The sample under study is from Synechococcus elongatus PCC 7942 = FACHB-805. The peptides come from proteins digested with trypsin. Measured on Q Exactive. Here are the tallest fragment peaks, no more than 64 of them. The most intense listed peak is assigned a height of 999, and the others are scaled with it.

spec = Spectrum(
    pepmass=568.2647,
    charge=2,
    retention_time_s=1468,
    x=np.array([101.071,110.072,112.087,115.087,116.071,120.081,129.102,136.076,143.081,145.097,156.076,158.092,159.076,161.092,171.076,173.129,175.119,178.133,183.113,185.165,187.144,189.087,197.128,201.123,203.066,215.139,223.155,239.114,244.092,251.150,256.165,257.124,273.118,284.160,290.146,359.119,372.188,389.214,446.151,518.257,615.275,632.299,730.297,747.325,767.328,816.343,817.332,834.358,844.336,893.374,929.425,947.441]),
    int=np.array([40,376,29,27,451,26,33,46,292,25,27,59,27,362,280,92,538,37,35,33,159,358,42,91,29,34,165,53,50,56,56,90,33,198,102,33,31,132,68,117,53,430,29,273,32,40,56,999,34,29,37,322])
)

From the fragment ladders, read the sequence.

The neutral mass is 1134.515 Da for the 2+ precursor at m/z 568.2647.

For the y series, read from the C-terminus and start from water plus a proton (19.018):
y1 175.119: +156.101 = R
y2 290.146: +115.027 = D
y3 389.214: +99.068 = V
y4 518.257: +129.043 = E
y5 632.299: +114.042 = N
y7 834.358: +202.059 = a gap that may be A + M, or D + S (this step gives no order)
y8 947.441: +113.083 = L/I
Gap between the last y ion and the whole peptide (MH+): 188.08 = a gap that may be G + M, or S + T (this step gives no order)

That gives [188.08]L[202.059]NEVDR; these steps do not settle the rest. L stands for leucine or isoleucine, which have the same mass.

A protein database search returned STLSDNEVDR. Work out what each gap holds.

ST accounts for the 188.08 gap (calc. 188.080).
SD accounts for the 202.059 gap (calc. 202.059).
Peptide mass: 1134.515 Da (calculated).

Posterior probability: 0.99
Ion assignments:
m/z 175.119: y1 +R
m/z 290.146: y2 +D
m/z 389.214: y3 +V
m/z 518.257: y4 +E
m/z 632.299: y5 +N
m/z 834.358: y7 +SD
m/z 947.441: y8 +L
m/z 189.087: b2 +ST
m/z 158.092: y1-NH3
m/z 273.118: y2-NH3
m/z 372.188: y3-NH3
m/z 615.275: y5-NH3
m/z 816.343: y7-H2O
m/z 817.332: y7-NH3
m/z 929.425: y8-H2O
m/z 171.076: b2-H2O
m/z 284.160: b3-H2O
m/z 161.092: a2
m/z 173.129: internal LS-CO
m/z 183.113: internal LS-H2O
m/z 187.144: internal TL-CO
m/z 197.128: internal TL-H2O
m/z 201.123: internal LS
m/z 203.066: internal SD
m/z 215.139: internal TL
m/z 244.092: internal NE
m/z 359.119: internal DNE
m/z 446.151: internal SDNE
m/z 112.087: R-NH3 immonium